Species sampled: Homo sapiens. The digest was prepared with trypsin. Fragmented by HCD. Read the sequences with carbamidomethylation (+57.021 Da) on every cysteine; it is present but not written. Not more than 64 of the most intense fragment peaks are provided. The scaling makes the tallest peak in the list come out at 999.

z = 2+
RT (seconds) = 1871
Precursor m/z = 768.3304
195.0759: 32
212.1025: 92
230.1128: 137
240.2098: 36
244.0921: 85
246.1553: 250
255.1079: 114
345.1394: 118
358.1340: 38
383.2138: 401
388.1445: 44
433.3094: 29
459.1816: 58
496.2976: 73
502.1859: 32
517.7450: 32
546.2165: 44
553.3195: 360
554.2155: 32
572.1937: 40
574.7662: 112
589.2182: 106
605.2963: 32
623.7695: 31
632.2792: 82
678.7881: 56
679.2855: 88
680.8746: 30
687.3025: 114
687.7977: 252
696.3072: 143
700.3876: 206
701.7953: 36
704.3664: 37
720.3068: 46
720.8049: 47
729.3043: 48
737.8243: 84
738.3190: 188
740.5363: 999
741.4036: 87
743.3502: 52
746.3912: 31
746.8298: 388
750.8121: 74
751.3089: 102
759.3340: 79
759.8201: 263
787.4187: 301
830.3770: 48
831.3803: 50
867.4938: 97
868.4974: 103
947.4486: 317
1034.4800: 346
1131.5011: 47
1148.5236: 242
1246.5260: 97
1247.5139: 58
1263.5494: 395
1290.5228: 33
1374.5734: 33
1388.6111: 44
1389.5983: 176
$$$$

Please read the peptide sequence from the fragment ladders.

The precursor's neutral mass is 1534.646 Da, given m/z 768.3304 and charge 2+.

y ions: C-terminus first, starting mass water plus a proton (19.018):
y2 246.1553: +227.1375 = a gap that may be A + R, or L/I + N, or Q + V (this step gives no order)
y3 383.2138: +137.0585 = H
y4 496.2976: +113.0838 = L/I
y5 553.3195: +57.0219 = G
y6 700.3876: +147.0681 = F
y7 787.4187: +87.0311 = S
y8 947.4486: +160.0299 = C(+57.02)
y9 1034.4800: +87.0314 = S
y10 1148.5236: +114.0436 = N
y11 1263.5494: +115.0258 = D
Taking the last y ion from MH+ leaves 272.10 = a gap (residues unknown)

For the b series, read from the N-terminus and start from a proton (1.007):
b? 388.1445: +387.1372 = a gap (residues unknown)
b? 502.1859: +114.0414 = N
b? 589.2182: +87.0323 = S
b? 1290.5228: +701.3046 = a gap (residues unknown)
What remains between the final b ion and the whole peptide (MH+, less water)? 227.12 = a gap that may be A + R, or L/I + N, or Q + V (this step gives no order)

These steps get as far as <272.10>DNSCSFGLH<227.1375>, leaving the gaps open. Any L could be I.

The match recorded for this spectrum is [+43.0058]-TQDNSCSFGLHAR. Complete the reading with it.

Gap 272.10 -> [+43.0058]-TQ (272.112)
Gap 227.1375 -> AR (227.138)
The whole peptide comes to 1534.658 Da, against 1534.646 measured.

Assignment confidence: good
What each peak is:
int. QD	244.0921
y2	246.1553
b2-18	255.1079
int. QDN	358.1340
y3	383.2138
b3	388.1445
y4	496.2976
b4	502.1859
y9^2+	517.7450
y5	553.3195
b5-17	572.1937
y10^2+	574.7662
b5	589.2182
y11-17^2+	623.7695
y11^2+	632.2792
y12-18^2+	687.3025
y12-17^2+	687.7977
y12^2+	696.3072
y6	700.3876
precursor-18^2+	759.3340
precursor-17^2+	759.8201
y7	787.4187
y8	947.4486
y9	1034.4800
y10-17	1131.5011
y10	1148.5236
y11-17	1246.5260
y11	1263.5494
b11	1290.5228
y12-17	1374.5734